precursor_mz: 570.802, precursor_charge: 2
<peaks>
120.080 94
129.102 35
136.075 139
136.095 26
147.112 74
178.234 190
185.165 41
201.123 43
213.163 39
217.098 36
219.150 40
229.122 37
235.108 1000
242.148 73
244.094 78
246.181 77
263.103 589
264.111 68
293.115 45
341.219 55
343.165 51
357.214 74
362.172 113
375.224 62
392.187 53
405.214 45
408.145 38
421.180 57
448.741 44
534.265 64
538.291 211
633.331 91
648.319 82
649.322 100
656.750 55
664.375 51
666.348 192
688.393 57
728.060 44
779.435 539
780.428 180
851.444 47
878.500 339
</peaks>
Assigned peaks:
y1 +K	147.112
y2 +V	246.181
y3 +E	375.224
y4 +Y	538.291
y5 +Q	666.348
y6 +L	779.435
y7 +V	878.500
b2 +DF	263.103
b3 +V	362.172
y1-H2O	129.102
y3-H2O	357.214
y5-NH3	649.322
a2	235.108
internal YE	293.115
internal VLQ	341.219
internal LQY	405.214
immonium F	120.080
immonium Y	136.075
Matches:
  DFVLQYEVK (0.99)
Modifications: none
Chemical formula: C54H81N11O16
Monoisotopic mass: 1139.5863 Da
Intensity explained: 70%
Bonds covered: 7 of 8
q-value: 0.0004

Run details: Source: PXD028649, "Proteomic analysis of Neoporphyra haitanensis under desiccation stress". The sample was obtained from Pyropia haitanensis. Proteolysis was carried out with trypsin. The peptide ions were fragmented by HCD; the mass spectrometer was Orbitrap Fusion Lumos.